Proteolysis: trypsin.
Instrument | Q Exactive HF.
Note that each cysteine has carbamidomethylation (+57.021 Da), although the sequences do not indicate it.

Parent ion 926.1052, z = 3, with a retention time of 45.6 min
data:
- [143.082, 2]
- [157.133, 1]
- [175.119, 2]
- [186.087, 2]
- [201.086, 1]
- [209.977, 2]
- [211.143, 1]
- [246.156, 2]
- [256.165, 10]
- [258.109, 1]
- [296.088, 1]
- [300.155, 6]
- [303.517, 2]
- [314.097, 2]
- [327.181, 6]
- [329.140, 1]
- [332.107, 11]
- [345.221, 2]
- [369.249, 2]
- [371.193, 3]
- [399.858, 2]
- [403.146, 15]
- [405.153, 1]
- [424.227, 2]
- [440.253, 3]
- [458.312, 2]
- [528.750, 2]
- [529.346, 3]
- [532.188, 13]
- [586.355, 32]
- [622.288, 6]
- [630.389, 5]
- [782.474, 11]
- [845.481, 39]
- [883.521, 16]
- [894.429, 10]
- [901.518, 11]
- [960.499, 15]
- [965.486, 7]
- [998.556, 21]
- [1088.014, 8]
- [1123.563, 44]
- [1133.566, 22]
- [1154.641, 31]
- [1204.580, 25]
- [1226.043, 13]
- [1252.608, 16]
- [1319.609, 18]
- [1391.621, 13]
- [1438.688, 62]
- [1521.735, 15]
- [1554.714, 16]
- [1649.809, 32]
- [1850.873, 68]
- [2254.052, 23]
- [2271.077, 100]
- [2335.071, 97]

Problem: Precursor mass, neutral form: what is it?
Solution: M = (m/z − 1.00728) × 3 = 2775.294 Da.

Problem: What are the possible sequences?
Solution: AALADPSNSVHQM(ox)WEYDSQTALVAR
Confidence: very strong

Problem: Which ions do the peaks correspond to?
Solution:
mz,ion
143.082,b2
175.119,y1
246.156,y2
256.165,b3
300.155,int. LAD
345.221,y3
371.193,int. ALAD
424.227,b5-18
458.312,y4
529.346,y5
630.389,y6
845.481,y8
960.499,y9
1123.563,y10
1252.608,y11
1438.688,y12
1521.735,y13-64
1850.873,y15
2271.077,y20-64
2335.071,y20

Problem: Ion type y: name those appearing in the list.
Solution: y1, y2, y3, y4, y5, y6, y8, y9, y10, y11, y12, y15 and y20.

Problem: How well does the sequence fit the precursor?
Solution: Taking 926.1047 as the calculated m/z, the error equals +0.5 ppm.

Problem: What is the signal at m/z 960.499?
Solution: The annotation at m/z 960.499 is y9, which stands for the last 9 residues (DSQTALVAR), charge 1+.

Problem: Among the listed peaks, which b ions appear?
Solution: b2 and b3.